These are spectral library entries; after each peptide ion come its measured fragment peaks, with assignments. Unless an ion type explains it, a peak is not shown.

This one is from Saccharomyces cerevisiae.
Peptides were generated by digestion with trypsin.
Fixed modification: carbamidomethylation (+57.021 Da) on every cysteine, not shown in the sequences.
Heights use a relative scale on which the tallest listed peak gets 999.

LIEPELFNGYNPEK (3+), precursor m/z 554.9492
  (147.112,268) (y1)
  (172.072,102) (internal NG)
  (199.106,177) (internal EP-CO)
  (199.180,999) (a2)
  (209.092,147) (internal EP-H2O)
  (215.140,126) (internal IE-CO)
  (227.102,634) (internal EP)
  (227.175,649) (b2)
  (243.133,131) (internal IE)
  (258.142,81) (y2-H2O)
  (262.118,90) (internal FN)
  (338.135,252) (internal EPE-H2O)
  (340.187,436) (internal IEP)
  (355.198,129) (y3-H2O)
  (356.143,106) (internal EPE)
  (356.219,330) (b3)
  (373.208,839) (y3)
  (425.273,118) (a4)
  (453.269,105) (b4)
  (469.236,92) (y4-H2O)
  (470.227,211) (y4-NH3)
  (487.251,340) (y4)
  (582.314,428) (b5)
  (650.315,109) (y5)
  (695.393,253) (b6)
  (707.337,424) (y6)
  (804.350,190) (y7-NH3)
  (821.378,397) (y7)
  (951.415,121) (y8-NH3)
Reliability: near certain

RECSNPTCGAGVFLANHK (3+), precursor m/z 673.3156
  (218.059,31) (internal CG)
  (266.162,51) (y2-H2O)
  (284.171,88) (y2)
  (289.097,68) (internal CGA)
  (324.130,63) (b5^2+)
  (398.213,96) (y3)
  (414.178,95) (b7-H2O^2+)
  (414.670,40) (b7-NH3^2+)
  (436.228,40) (internal LANH)
  (446.181,37) (b3)
  (469.253,116) (y4)
  (531.712,50) (b9^2+)
  (582.337,171) (y5)
  (595.730,54) (b11^2+)
  (619.261,55) (a5)
  (630.226,50) (b5-NH3)
  (647.257,999) (b5)
  (686.347,51) (y13^2+)
  (712.383,99) (y6-NH3)
  (729.404,381) (y6)
  (827.347,157) (b7-H2O)
  (828.483,60) (y7)
  (845.358,150) (b7)
  (868.467,61) (y8-NH3)
  (885.492,327) (y8)
  (956.531,71) (y9)
  (977.396,43) (a8)
  (996.522,43) (y10-NH3)
  (1005.387,46) (b8)
  (1013.552,291) (y10)
  (1062.403,98) (b9)
  (1173.578,274) (y11)
  (1190.471,191) (b11)
Reliability: near certain